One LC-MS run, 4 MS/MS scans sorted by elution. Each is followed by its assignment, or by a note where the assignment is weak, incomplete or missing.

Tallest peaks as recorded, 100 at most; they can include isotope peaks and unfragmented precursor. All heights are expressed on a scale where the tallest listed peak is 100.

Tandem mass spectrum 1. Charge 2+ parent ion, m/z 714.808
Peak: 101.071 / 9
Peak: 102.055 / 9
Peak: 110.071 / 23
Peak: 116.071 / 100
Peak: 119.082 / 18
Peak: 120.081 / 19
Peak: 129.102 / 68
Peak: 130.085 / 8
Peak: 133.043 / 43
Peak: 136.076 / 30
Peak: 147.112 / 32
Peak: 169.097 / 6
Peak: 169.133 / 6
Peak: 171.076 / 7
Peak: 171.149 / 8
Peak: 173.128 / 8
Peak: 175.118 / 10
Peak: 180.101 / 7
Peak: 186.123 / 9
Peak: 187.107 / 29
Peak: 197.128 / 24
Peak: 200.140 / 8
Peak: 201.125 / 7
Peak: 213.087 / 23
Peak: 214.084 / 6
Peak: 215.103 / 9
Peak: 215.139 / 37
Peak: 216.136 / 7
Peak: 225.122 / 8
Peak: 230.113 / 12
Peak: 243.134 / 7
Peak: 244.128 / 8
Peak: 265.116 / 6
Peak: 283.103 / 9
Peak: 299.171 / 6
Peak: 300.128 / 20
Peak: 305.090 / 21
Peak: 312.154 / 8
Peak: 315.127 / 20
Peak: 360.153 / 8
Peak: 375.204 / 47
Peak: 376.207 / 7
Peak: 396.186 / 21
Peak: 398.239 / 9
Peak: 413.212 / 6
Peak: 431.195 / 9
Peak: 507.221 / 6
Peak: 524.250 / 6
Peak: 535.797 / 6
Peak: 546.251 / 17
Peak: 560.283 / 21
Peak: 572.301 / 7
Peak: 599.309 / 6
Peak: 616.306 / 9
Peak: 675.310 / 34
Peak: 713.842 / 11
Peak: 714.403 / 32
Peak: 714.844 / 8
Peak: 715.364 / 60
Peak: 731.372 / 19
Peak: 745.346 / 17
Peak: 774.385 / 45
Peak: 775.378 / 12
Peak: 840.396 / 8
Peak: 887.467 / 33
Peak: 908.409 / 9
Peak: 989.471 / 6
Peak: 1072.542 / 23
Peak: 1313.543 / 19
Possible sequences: no confident match
Seems to contain ions of: ELNGQIVDGQPMK [z=2] - 147.112: y1, 243.134: b2, 375.204: y3, 560.283: y5, 675.310: y6, 774.385: y7, 887.467: y8, 1072.542: y10

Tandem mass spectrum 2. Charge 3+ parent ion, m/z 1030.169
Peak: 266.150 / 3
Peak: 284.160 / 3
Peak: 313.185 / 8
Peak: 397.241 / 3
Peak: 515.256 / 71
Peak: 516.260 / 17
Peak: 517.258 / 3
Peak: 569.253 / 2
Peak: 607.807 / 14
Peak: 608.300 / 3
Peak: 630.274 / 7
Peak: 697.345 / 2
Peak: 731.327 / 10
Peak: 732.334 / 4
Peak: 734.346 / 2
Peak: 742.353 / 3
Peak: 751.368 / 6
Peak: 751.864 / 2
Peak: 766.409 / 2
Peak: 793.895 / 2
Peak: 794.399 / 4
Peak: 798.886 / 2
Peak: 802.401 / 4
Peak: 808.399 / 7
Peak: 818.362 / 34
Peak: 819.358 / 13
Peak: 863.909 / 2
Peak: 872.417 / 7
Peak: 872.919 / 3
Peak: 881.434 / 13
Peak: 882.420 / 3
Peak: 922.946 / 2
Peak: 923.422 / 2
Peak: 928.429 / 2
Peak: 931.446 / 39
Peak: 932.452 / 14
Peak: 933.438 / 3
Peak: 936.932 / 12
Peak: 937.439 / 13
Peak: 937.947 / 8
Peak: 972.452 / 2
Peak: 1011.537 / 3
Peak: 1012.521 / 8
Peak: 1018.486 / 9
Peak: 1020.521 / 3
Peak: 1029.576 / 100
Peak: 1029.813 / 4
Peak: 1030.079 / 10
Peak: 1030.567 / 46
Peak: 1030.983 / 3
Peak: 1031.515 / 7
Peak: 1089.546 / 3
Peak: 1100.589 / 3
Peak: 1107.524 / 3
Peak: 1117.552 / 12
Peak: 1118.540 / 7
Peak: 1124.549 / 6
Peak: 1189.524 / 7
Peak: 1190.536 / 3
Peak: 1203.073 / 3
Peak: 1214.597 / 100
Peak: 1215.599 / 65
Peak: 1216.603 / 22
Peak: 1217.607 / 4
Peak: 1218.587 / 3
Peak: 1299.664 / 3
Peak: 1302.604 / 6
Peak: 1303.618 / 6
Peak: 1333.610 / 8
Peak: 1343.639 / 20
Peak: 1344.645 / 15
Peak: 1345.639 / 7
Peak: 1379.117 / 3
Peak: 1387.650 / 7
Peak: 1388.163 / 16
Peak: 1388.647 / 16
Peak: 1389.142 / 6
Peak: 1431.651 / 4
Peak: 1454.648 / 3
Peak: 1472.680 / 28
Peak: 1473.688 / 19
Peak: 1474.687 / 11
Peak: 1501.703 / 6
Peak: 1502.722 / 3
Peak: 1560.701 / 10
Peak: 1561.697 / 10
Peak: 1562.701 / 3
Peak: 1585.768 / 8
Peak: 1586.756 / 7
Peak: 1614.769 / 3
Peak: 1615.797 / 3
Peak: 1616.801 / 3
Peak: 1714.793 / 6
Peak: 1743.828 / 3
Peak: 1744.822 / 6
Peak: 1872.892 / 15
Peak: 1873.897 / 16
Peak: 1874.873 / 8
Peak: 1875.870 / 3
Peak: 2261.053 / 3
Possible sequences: no reliable match

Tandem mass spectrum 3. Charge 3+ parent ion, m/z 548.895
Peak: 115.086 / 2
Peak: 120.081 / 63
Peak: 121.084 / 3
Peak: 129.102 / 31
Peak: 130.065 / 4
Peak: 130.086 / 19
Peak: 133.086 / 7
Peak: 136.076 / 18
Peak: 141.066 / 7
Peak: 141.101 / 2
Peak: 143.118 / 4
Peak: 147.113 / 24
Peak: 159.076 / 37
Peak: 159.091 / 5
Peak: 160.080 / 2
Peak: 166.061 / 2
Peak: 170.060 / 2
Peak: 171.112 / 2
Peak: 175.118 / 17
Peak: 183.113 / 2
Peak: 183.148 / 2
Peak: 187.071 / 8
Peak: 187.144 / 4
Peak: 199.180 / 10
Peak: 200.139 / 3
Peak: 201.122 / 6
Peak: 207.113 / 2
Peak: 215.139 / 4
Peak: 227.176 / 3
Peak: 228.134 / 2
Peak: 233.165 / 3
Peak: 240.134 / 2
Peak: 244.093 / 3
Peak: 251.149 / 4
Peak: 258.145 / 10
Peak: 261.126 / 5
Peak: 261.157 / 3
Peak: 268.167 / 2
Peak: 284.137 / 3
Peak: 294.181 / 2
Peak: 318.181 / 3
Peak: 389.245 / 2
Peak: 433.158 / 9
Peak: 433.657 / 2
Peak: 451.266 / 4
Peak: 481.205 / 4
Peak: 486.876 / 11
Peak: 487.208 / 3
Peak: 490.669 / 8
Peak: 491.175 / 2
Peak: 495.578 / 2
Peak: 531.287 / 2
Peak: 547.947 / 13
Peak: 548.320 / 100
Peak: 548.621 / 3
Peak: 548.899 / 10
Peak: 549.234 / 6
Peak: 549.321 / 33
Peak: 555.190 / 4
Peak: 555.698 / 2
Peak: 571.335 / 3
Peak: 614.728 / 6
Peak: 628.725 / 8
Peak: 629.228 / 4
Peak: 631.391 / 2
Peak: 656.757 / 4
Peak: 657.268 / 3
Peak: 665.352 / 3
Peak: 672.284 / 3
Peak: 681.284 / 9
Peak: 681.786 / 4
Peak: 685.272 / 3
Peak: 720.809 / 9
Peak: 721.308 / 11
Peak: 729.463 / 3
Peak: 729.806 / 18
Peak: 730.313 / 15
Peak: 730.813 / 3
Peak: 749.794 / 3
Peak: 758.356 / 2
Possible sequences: unknown

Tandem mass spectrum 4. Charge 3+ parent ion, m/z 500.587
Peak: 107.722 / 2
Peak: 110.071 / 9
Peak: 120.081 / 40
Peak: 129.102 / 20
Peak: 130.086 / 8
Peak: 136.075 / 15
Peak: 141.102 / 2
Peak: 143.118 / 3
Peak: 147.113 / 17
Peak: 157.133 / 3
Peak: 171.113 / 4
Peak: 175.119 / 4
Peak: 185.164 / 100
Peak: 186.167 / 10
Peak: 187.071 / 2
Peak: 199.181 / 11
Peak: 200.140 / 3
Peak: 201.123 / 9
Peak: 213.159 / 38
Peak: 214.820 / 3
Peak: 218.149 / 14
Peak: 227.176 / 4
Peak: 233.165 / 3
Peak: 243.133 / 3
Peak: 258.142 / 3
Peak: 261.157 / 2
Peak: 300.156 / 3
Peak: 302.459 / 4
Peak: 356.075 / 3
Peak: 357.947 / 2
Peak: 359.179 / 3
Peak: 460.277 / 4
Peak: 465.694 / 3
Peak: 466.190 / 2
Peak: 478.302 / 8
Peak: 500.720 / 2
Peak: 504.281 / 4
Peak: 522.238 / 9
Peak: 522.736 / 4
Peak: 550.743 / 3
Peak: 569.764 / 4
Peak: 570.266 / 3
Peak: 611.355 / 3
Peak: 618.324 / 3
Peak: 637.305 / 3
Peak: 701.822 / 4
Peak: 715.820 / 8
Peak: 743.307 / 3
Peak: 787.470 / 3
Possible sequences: unidentified

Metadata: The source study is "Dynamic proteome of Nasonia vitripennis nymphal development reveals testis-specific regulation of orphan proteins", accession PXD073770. This sample is of Nasonia vitripennis origin. Protein cleavage by trypsin. Acquisition instrument: Q Exactive HF.